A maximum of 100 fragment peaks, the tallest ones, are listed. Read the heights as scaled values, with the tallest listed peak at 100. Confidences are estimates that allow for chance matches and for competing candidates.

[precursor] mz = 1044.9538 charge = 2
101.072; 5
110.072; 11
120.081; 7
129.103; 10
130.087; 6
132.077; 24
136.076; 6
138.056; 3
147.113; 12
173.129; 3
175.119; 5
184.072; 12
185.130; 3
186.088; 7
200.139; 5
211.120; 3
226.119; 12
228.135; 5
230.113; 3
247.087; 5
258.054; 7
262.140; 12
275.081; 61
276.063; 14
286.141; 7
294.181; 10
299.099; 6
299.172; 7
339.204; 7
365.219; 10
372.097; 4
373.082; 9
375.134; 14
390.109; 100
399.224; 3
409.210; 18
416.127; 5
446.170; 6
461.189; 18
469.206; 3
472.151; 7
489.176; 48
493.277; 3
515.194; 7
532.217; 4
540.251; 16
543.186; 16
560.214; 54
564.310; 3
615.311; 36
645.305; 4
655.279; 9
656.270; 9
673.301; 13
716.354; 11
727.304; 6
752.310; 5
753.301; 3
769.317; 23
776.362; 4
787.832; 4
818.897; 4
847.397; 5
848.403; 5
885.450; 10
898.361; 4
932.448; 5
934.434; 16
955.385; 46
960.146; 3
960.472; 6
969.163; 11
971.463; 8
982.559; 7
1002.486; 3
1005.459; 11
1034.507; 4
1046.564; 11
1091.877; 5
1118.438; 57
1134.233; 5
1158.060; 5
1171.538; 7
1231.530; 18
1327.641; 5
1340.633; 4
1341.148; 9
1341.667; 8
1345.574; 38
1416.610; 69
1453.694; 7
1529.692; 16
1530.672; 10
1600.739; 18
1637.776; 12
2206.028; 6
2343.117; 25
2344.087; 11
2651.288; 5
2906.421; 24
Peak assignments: y1 147.113 | y2 262.140 | y3 409.210 | y4 540.251 | y5 655.279 | y6 769.317 | y7 898.361 | y8 955.385 | y9 1118.438 | y10 1231.530 | y11 1345.574 | y12 1416.610 | y13 1529.692 | y14 1600.739 | b2 275.081 | b3 390.109 | b4 489.176 | b5 560.214 | b6 673.301 | b9 971.463 | y1-18 129.103 | y1-17 130.087 | b2-17 258.054 | b3-18 372.097 | b3-17 373.082 | b4-17 472.151 | b5-17 543.186 | b6-17 656.270 | b7-17 727.304 | a2 247.087 | a5 532.217 | a6 645.305 | internal AI 185.130 | internal AN 186.088 | internal NI-28 200.139 | internal NI 228.135 | internal C(+57.02)D 276.063 | internal DVA 286.141 | internal IAN 299.172 | internal C(+57.02)DV 375.134 | internal DVAI 399.224 | internal C(+57.02)DVA 446.170 | imm. F 120.081 | imm. Y 136.076
Candidate: NC(+57.02)DVAIANIYGENDMFDK
Est. probability: 99%
Close rivals: nothing close
Modifications: carbamidomethylation on C2; Molecular formula: C88H133N23O32S2; Calculated mass: 2087.8928 Da; Bond coverage: 16 of 17

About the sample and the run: Species of origin: Trypanosoma brucei. Experimental condition: material: cells; time: bloodstream form. Proteins were digested with trypsin. MS used: Q Exactive. Multiply charged fragments may be listed at their singly charged m/z, since the data were charge-deconvoluted.